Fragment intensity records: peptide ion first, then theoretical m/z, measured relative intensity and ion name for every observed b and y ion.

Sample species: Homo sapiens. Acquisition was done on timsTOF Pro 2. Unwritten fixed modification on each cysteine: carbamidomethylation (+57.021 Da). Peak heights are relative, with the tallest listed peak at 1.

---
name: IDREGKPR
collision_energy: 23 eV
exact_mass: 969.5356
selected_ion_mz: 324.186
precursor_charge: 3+
mz: [272.17,371.72,429.23,457.29,514.26,571.28,586.33]
intensity: [0.39,1.00,0.37,0.45,0.36,0.41,0.08]
assignment: ["y2","y6^2","y7^2","y4","b4","b5","y5"]

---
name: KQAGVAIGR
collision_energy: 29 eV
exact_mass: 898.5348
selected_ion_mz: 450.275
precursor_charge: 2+
mz: [416.26,515.33,572.35,643.39,668.41]
intensity: [0.18,0.59,1.00,0.43,0.16]
assignment: ["y4","y5","y6","y7","b7"]

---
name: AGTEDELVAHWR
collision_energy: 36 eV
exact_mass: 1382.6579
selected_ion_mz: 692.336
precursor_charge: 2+
mz: [230.11,359.16,361.20,474.18,498.26,569.29,603.23,668.36,716.31,781.45,815.38,910.49,1023.47,1025.52,1154.56,1255.61]
intensity: [0.10,0.14,0.11,0.06,0.51,1.00,0.03,0.33,0.12,0.21,0.12,0.09,0.06,0.17,0.03,0.06]
assignment: ["b3","b4","y2","b5","y3","y4","b6","y5","b7","y6","b8","y7","b10","y8","y9","y10"]

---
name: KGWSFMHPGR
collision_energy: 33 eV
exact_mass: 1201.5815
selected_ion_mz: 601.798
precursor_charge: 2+
mz: [329.19,466.25,597.29,737.34,744.36,831.39,874.40,1017.47,1074.49]
intensity: [0.43,0.88,0.47,0.17,1.00,0.74,0.36,0.74,0.50]
assignment: ["y3","y4","y5","b6","y6","y7","b7","y8","y9"]

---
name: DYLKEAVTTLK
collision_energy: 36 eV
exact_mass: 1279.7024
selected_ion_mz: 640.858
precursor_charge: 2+
mz: [361.24,392.18,462.29,520.28,561.36,720.36,761.44,889.54]
intensity: [0.80,0.39,0.33,0.19,0.14,0.29,0.29,1.00]
assignment: ["y3","b3","y4","b4","y5","b6","y7","y8"]

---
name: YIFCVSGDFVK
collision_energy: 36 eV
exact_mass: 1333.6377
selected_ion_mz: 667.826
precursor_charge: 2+
mz: [277.15,393.25,508.28,565.30,652.33,751.40,911.43,1058.50]
intensity: [0.32,0.28,1.00,0.58,0.90,0.68,0.81,0.15]
assignment: ["b2","y3","y4","y5","y6","y7","y8","y9"]

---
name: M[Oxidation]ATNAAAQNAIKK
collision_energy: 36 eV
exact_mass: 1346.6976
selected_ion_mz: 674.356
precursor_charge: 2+
mz: [459.33,505.21,647.28,772.47,843.50,914.54,1028.58,1129.63,1200.67]
intensity: [0.39,0.52,0.34,1.00,0.51,0.43,0.34,0.13,0.14]
assignment: ["y4","b5","b7","y7","y8","y9","y10","y11","y12"]

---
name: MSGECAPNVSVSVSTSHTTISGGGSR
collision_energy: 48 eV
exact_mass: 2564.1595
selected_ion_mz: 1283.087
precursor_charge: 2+
mz: [376.19,405.14,433.22,520.25,565.17,633.33,636.21,734.38,835.43,946.38,972.49,1059.52,1132.48,1160.57,1219.51,1247.60,1318.58,1433.70,1506.66,1532.77,1619.80]
intensity: [0.23,0.64,0.34,1.00,0.45,0.73,0.27,0.12,0.45,0.38,0.57,0.10,0.12,0.45,0.29,0.35,0.11,0.38,0.31,0.41,0.24]
assignment: ["y4","b4","y5","y6","b5","y7","b6","y8","y9","b9","y10","y11","b11","y12","b12","y13","b13","y15","b15","y16","y17"]

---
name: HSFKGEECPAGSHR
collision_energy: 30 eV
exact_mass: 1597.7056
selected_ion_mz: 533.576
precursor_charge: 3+
mz: [225.10,312.18,312.66,343.67,372.17,408.19,456.23,457.20,488.20,500.26,527.27,614.28,624.32,644.27,686.33,731.33,784.35,815.37,975.40,1042.44,1099.46]
intensity: [0.07,0.30,0.36,0.43,0.17,0.34,0.23,0.07,0.14,0.17,0.21,0.21,1.00,0.27,0.14,0.13,0.33,0.38,0.28,0.06,0.28]
assignment: ["b2","y2","y6^2","b6^2","b3","b7^2","y4","y8^2","b8^2","b4","y5","y11^2","y6","b12^2","b6","y13^2","y7","b7","b8","y9","y10"]

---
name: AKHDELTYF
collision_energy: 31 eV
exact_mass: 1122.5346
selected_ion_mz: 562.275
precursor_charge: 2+
mz: [329.15,337.20,452.23,581.27,694.35,795.40,958.46]
intensity: [0.18,0.11,0.11,1.00,0.78,0.87,0.28]
assignment: ["y2","b3","b4","b5","b6","b7","b8"]

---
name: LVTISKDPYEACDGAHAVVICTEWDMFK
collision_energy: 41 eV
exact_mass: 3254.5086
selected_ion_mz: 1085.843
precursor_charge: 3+
mz: [514.32,726.33,879.41,956.42,1070.54,1116.45,1217.64,1250.04,1307.56,1328.60]
intensity: [0.33,0.55,1.00,0.45,0.52,0.13,0.56,0.64,0.16,0.41]
assignment: ["b5","y5","b16^2","y7","b20^2","y8","b11","y21^2","y22^2","y10"]

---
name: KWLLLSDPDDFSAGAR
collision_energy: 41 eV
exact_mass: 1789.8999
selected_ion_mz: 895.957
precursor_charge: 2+
mz: [428.27,654.43,723.34,856.49,935.42,1137.48,1363.65]
intensity: [0.89,0.95,0.72,0.53,1.00,0.19,0.73]
assignment: ["b3","b5","y7","b7","y9","y11","y13"]